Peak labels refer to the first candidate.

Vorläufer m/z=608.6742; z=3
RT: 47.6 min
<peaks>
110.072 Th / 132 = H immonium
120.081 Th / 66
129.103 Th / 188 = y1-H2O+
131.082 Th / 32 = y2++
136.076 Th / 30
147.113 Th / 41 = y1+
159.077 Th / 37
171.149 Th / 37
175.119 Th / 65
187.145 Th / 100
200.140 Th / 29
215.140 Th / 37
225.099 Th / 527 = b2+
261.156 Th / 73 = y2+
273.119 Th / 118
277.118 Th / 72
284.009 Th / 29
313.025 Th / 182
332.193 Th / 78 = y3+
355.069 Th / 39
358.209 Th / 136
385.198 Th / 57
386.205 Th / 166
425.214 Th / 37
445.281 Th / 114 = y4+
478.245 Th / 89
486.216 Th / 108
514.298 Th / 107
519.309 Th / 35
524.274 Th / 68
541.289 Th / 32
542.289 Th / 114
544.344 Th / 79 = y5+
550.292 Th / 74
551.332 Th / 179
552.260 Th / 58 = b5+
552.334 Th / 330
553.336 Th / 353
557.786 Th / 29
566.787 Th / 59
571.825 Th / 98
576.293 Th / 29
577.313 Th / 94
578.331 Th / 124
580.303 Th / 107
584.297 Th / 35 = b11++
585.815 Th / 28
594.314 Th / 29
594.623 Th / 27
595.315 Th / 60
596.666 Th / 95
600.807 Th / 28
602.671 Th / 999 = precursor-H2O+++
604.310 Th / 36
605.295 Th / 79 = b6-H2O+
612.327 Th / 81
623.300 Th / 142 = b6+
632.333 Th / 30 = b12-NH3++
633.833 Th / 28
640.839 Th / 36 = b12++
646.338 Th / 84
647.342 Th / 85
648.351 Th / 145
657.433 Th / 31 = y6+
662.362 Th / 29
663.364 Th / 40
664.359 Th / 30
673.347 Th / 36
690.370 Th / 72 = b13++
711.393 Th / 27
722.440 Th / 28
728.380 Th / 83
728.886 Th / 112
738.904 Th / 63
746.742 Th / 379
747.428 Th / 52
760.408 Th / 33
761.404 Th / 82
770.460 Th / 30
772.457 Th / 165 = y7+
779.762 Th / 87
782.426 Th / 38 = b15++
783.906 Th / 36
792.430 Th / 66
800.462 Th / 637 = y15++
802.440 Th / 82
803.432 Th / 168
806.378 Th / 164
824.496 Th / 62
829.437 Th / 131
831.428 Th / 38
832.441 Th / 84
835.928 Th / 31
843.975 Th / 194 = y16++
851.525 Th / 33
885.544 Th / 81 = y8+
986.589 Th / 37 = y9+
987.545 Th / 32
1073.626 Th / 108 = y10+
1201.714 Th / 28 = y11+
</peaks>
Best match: HSPMVAKSTLDIVLANK - 99%
Elemental formula: C80H138N22O24S | Calculated mass: 1822.9975 Da | Cleavages seen: 14 of 16 | Protein's organism: Homo sapiens | Residues whose order the peaks leave open: P3-V5

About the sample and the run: Species sampled: Homo sapiens. Proteins were proteolysed with trypsin. The peptide ions were fragmented by HCD.